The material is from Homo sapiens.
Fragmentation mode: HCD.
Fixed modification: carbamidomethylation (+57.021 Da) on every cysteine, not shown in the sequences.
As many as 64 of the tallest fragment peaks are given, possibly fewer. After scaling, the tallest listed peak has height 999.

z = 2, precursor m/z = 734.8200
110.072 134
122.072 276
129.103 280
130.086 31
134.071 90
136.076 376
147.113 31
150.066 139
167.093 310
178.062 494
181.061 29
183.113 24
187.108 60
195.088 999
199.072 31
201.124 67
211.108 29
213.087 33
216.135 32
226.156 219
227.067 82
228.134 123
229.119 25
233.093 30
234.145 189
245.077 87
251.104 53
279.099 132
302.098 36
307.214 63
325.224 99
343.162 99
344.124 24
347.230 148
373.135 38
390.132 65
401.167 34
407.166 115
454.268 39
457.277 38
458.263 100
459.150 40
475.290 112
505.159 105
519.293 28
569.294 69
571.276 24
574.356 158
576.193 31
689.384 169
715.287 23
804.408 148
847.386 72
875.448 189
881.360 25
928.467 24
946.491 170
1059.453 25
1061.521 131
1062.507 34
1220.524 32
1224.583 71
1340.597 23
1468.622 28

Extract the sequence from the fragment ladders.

The precursor m/z of 734.8200 at charge 2+ translates to a neutral mass of 1467.625 Da.

Take water plus a proton (19.018) as the start and read the y series from the C-terminus:
y1 147.113: +128.095 = K
y2 234.145: +87.032 = S
y3 347.230: +113.085 = L/I
y4 475.290: +128.060 = Q
y5 574.356: +99.066 = V
y6 689.384: +115.028 = D
y7 804.408: +115.024 = D
y8 875.448: +71.040 = A
y9 946.491: +71.043 = A
y10 1061.521: +115.030 = D
y11 1224.583: +163.062 = Y
From the last y ion to the whole peptide (MH+): 244.05 = a gap, perhaps D + E

Sequence with mass gaps: <244.05>YDAADDVQLSK. L = Leu or Ile.

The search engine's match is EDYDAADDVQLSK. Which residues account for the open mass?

ED accounts for the 244.05 gap (calc. 244.070).
Total: 1467.637 Da calculated, 1467.625 Da from the precursor.

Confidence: strong, 90%
Annotated peaks: {"y1-H2O": 129.10, "y1-NH3": 130.09, "Imm-Y": 136.08, "y1": 147.11, "y2-H2O": 216.14, "b2-H2O": 227.07, "y2": 234.15, "b2": 245.08, "internal-ADD": 302.10, "internal-DVQ": 343.16, "y3": 347.23, "internal-DAAD": 373.14, "b3-H2O": 390.13, "internal-ADDV": 401.17, "y4-H2O": 457.28, "y4-NH3": 458.26, "y4": 475.29, "b4-H2O": 505.16, "y5": 574.36, "b5-H2O": 576.19, "y6": 689.38, "y7": 804.41, "y8": 875.45, "y9-H2O": 928.47, "y9": 946.49, "y10": 1061.52, "y11": 1224.58}